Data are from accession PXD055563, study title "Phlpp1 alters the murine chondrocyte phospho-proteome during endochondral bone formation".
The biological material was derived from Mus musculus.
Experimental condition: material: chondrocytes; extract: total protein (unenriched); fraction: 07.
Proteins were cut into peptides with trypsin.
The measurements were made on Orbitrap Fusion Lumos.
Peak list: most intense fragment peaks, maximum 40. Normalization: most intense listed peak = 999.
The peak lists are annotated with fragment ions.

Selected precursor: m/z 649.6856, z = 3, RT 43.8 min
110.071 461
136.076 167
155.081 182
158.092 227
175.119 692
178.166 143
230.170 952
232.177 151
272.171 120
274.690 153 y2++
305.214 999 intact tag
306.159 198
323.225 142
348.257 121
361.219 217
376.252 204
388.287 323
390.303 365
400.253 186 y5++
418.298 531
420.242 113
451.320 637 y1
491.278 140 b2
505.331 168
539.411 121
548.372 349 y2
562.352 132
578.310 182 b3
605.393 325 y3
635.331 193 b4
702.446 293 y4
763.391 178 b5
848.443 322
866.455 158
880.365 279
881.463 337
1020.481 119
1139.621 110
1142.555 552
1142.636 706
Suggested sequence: [+304.2071]-GESGQAGEAGPPGPK[+304.2071] (confidence 0.99)
Formula: C71[13C]14H137N19[15N]4O28
Precursor error: -0.2 ppm
Explained intensity: 30%
Backbone bonds with an ion: 9 of 14
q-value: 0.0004
Protein's organism: Mus musculus
Order taken from the database: G1-E2, A6-G10